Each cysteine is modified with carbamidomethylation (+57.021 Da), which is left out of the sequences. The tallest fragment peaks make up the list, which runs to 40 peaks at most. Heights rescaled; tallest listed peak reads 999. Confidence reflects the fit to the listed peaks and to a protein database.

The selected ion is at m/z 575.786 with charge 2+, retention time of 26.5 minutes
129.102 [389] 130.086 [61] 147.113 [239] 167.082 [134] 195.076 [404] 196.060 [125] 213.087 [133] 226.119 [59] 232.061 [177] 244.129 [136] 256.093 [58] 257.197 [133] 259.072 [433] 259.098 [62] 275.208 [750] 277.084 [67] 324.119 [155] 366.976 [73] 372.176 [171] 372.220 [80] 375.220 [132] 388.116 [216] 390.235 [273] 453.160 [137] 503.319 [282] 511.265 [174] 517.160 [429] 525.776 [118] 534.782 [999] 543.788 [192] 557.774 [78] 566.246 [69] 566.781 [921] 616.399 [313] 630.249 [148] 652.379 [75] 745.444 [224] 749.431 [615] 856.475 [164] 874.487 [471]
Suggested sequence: EM(+15.99)EELLDKK, probability 99%
Modifications: oxidation on M2
Chemical formula: C48H83N11O19S
Intensity explained: 65%
Source protein: Coiled-coil domain-containing protein 102B (CCDC102B, Q68D86)
Residues: 389-397
Taxon: Homo sapiens
Measured neutral mass: 1149.557 Da
Order not fixed by the main ion series: none
Annotation:
m/z 129.102: y1-H2O
m/z 130.086: y1-NH3
m/z 147.113: y1
m/z 213.087: b2-CH4SO
m/z 244.129: DK internal
m/z 257.197: y2-H2O
m/z 259.072: b2-H2O
m/z 275.208: y2
m/z 277.084: b2
m/z 372.176: EEL internal
m/z 372.220: y3-H2O
m/z 388.116: b3-H2O
m/z 390.235: y3
m/z 503.319: y4
m/z 511.265: y8^2
m/z 517.160: b4-H2O
m/z 543.788: precursor-CH4SO^2
m/z 566.781: precursor-H2O^2
m/z 616.399: y5
m/z 630.249: b5-H2O
m/z 745.444: y6
m/z 856.475: y7-H2O
m/z 874.487: y7

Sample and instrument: Sample from Homo sapiens. Peptides were generated by digestion with trypsin. Fragmented using HCD.